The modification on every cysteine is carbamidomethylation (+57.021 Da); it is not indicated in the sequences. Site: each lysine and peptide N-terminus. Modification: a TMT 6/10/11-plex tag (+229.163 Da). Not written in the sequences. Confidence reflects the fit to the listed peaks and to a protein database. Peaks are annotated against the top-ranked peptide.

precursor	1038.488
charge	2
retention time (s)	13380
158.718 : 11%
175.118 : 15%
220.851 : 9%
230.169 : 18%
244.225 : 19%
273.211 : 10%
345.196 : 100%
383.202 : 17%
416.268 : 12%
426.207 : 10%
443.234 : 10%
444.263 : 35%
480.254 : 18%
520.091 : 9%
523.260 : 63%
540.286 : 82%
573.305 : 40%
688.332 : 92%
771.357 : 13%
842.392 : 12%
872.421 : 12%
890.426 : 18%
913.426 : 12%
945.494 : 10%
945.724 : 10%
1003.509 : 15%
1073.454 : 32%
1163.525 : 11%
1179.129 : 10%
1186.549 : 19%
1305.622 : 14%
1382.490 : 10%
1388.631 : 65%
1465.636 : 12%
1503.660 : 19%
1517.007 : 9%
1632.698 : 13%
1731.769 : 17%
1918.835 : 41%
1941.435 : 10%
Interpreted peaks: 175.12 is y1, 443.23 is y5, 540.29 is y6, 771.36 is y8, 842.39 is y9, 913.43 is y10, 1073.45 is y11, 1186.55 is y12, 1388.63 is y14, 1503.66 is y15, 1632.70 is y16, 1731.77 is y17, 345.20 is b1, 444.26 is b2, 573.31 is b3, 688.33 is b4, 890.43 is b6, 1003.51 is b7, 1305.62 is b10, 1465.64 is b11, 426.21 is y5-17, 523.26 is y6-17, 872.42 is b6-18, 416.27 is a2, 230.17 is tag ion
What it could be:
  DVEDTTLCAACAPPGGGR 0.99
Formula: C81[13C]4H139N24[15N]O31S2 | Backbone bonds with an ion: 13 of 17 | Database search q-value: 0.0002 | Organism: Chlamydomonas reinhardtii | Measured neutral mass: 2074.961 Da | Order not fixed by the main ion series: P14-G17

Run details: The biological material was derived from Chlamydomonas reinhardtii. Recorded for this sample: method: TMT 6-plex, Q Exactive Plus. Proteins were subjected to digestion with trypsin. Fragmentation by HCD.